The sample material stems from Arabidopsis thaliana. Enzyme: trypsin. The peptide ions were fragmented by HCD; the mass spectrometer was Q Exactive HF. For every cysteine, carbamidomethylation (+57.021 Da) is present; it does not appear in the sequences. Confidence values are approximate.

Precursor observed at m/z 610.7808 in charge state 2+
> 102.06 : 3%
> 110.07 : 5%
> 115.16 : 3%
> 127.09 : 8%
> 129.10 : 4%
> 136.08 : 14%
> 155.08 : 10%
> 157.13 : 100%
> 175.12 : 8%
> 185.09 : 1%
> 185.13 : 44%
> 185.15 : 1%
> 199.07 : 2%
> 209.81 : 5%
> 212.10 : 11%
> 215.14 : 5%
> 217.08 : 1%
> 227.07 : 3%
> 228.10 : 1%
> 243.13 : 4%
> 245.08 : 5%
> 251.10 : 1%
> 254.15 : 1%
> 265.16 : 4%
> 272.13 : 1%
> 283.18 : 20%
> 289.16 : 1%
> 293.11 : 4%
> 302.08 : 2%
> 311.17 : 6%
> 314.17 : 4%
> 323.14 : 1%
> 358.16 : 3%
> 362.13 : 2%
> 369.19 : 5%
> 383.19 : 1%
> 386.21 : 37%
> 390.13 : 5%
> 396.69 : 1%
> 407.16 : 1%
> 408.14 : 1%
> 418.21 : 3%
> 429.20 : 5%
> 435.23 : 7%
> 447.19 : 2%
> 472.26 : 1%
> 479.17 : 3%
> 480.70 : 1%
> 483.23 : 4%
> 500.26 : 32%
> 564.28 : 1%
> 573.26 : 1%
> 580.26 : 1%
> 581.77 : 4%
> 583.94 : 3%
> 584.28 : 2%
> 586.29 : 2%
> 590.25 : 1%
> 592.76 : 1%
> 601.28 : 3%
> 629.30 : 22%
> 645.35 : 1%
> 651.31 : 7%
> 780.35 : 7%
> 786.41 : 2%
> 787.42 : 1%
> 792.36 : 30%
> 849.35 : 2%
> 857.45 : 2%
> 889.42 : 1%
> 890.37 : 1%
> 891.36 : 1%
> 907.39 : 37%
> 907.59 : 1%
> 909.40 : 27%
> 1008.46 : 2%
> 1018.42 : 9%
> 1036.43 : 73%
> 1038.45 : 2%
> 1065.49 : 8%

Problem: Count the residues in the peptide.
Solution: 10 residues long.

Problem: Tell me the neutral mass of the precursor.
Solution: In daltons, 1219.547, from (m/z − 1.00728) × 2.

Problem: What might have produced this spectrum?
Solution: {"AIEDYENPNR": 0.99}

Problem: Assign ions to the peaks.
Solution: 102.06 Imm-E, 136.08 Imm-Y, 157.13 a2, 175.12 y1, 185.13 b2, 215.14 internal IE-CO, 217.08 internal ED-CO, 227.07 internal ED-H2O, 243.13 internal IE, 245.08 internal ED, 289.16 y2, 293.11 internal YE, 314.17 b3, 358.16 internal IED, 369.19 y3-NH3, 386.21 y3, 390.13 internal EDY-H2O, 396.69 y6^2+, 407.16 internal YEN, 408.14 internal EDY, 429.20 b4, 483.23 y4-NH3, 500.26 y4, 629.30 y5, 792.36 y6, 890.37 y7-NH3, 907.39 y7, 1018.42 y8-H2O, 1036.43 y8
Probable co-eluting peptide: GPGVEESEPYR [z=2] - 155.08 b2, 212.10 b3, 311.17 b4, 435.23 y3, 564.28 y4, 651.31 y5, 780.35 y6, 909.40 y7, 1008.46 y8, 1065.49 y9